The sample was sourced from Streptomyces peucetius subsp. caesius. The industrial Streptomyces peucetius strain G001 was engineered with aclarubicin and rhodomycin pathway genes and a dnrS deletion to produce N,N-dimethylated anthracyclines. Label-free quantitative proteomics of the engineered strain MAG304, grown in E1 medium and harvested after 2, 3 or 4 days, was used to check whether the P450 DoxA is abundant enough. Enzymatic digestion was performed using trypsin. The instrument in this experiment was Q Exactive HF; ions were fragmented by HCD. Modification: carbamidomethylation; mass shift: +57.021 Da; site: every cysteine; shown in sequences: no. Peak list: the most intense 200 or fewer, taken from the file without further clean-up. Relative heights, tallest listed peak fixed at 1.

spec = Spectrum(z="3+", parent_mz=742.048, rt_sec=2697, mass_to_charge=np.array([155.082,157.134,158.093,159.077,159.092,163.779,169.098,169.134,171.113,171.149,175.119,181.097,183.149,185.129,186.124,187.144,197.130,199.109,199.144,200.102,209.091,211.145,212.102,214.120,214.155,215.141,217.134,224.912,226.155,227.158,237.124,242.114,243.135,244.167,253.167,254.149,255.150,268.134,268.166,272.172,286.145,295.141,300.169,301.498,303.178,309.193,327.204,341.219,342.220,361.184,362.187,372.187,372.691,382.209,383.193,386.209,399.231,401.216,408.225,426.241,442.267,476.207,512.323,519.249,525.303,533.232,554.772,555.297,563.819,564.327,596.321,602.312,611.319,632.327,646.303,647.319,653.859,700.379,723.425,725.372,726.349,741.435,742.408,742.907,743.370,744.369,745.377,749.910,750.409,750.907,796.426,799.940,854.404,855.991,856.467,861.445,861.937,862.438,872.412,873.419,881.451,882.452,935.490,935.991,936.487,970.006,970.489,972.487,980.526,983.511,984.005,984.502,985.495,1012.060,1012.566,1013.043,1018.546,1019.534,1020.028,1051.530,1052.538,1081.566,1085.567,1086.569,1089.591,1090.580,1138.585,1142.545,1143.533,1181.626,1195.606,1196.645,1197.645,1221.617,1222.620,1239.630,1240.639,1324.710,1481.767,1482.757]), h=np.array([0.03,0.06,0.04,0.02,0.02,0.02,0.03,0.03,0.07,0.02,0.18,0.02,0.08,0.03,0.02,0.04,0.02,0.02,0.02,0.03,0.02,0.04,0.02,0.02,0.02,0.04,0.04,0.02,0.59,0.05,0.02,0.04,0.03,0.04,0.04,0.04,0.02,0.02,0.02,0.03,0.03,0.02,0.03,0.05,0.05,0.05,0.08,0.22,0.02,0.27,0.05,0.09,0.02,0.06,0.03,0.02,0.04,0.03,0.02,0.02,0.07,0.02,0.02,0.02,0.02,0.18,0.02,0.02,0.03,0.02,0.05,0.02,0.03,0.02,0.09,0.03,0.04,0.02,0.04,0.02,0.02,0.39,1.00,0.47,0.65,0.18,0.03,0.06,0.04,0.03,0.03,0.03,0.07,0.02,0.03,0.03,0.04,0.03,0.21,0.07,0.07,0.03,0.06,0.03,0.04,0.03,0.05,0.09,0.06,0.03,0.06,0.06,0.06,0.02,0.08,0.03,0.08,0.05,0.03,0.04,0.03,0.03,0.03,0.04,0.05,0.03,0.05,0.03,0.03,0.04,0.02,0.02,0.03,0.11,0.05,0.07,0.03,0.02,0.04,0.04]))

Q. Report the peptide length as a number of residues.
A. Its length is 22 residues.

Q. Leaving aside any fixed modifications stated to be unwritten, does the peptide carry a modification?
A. No, nothing to report.

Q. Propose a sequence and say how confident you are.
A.
  GIDGPIRGDVTGTIEPLGDGER, 99%

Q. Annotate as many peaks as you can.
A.
158.093	y1-NH3
171.113	b2
175.119	y1
181.097	y3 2+
268.134	b3-H2O
268.166	internal-GPI
286.145	b3
361.184	y3
362.187	y3 isotope
372.187	y7 2+
372.691	y7 2+ isotope
383.193	internal-IDGP
476.207	y4
533.232	y5
611.319	b13-H2O 2+
725.372	y7-H2O
726.349	y7-NH3
854.404	y8-H2O
872.412	y8
873.419	y8 isotope
881.451	b9
882.452	b9 isotope
970.006	y19 2+
980.526	b10
985.495	y9
1081.566	b11
1138.585	b12
1221.617	b13-H2O
1222.620	b13-H2O isotope
1239.630	b13
1240.639	b13 isotope
1481.767	b15

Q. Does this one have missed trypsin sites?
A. Missed sites: 1, after R7.

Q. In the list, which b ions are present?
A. b2, b3, b9, b10, b11, b12, b13 and b15.

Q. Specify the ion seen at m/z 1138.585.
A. It is b12 at m/z 1138.585: the first 12 residues (GIDGPIRGDVTG), charge 1+.